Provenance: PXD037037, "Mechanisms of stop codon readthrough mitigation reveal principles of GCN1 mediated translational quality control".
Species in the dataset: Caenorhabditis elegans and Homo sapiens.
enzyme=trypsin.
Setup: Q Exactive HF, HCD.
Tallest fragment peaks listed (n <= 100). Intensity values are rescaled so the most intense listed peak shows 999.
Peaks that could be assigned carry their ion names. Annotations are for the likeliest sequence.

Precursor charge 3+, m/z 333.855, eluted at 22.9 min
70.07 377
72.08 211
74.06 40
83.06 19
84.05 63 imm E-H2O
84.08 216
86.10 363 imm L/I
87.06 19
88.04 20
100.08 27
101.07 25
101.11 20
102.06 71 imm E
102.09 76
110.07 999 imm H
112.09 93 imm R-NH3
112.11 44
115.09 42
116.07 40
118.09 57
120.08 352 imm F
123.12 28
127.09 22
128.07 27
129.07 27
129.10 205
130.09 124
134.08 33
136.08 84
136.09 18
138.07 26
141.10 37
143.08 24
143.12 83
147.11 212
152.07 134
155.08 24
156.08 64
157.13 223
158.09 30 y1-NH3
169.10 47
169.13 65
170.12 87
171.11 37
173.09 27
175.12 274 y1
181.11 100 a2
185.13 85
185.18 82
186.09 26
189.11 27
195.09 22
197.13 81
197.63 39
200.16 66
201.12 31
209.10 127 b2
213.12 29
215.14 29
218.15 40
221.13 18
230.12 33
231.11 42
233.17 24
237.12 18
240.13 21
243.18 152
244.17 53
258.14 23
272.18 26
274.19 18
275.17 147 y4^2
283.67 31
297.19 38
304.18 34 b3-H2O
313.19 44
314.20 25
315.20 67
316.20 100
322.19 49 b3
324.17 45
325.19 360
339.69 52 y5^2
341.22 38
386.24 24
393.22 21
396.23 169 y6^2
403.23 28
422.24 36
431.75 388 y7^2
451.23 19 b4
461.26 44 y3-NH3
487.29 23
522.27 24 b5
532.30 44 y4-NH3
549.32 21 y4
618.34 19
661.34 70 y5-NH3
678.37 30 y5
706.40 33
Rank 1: HAIEAFRR (secure, 99%)
Modifications: none
Molecular formula: C44H70N16O11
Monoisotopic mass: 998.5410 Da
Backbone bonds with an ion: 6 of 7
Source protein: Large ribosomal subunit protein uL16 (rpl-10L, Q09533)
Residues: 147-154
Taxon: Caenorhabditis elegans
Observed mass: 998.543 Da
Order not fixed by the main ion series: F6-R7